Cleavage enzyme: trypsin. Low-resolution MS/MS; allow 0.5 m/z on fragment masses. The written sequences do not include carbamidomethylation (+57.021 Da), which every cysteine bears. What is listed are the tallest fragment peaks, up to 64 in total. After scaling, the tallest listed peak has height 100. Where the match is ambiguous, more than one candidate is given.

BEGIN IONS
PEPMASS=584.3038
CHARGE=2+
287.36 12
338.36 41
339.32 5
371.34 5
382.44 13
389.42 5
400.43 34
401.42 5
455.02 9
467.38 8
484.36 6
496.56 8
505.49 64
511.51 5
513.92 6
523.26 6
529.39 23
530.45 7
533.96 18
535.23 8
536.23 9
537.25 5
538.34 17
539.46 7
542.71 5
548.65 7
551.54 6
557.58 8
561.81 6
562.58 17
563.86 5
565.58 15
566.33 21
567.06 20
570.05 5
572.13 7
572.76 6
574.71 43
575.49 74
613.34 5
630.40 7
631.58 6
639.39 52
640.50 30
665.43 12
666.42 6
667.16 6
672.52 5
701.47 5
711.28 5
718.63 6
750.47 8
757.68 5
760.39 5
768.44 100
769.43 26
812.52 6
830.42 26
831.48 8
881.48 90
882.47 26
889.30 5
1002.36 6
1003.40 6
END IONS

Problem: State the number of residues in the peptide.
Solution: The peptide has 10 residues.

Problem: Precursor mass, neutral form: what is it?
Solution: With 1.00728 as the proton mass, (m/z − 1.00728) × 2 = 1166.593 Da.

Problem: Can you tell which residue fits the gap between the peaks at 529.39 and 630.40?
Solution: Difference 101.01, in line with threonine (T) (residue mass 101.05).

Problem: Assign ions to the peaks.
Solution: 338.36: y2, 467.38: y3, 538.34: y4, 639.39: y5, 768.44: y6, 881.48: y7, 505.49: y8^2, 533.96: y9^2, 287.36: b3, 400.43: b4, 529.39: b5, 630.40: b6, 701.47: b7, 830.42: b8, 750.47: y6-18, 382.44: b4-18, 613.34: b6-17, 812.52: b8-18, 575.49: precursor-18^2, 401.42: b4+i, 530.45: b5+i, 539.46: y4+i, 769.43: y6+i, 831.48: b8+i, 882.47: y7+i

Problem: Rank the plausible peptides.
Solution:
1) TGKLETAEYR (high, 99%)

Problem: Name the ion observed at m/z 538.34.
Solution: The signal at m/z 538.34 corresponds to y4, namely the last 4 residues (AEYR), charge 1+.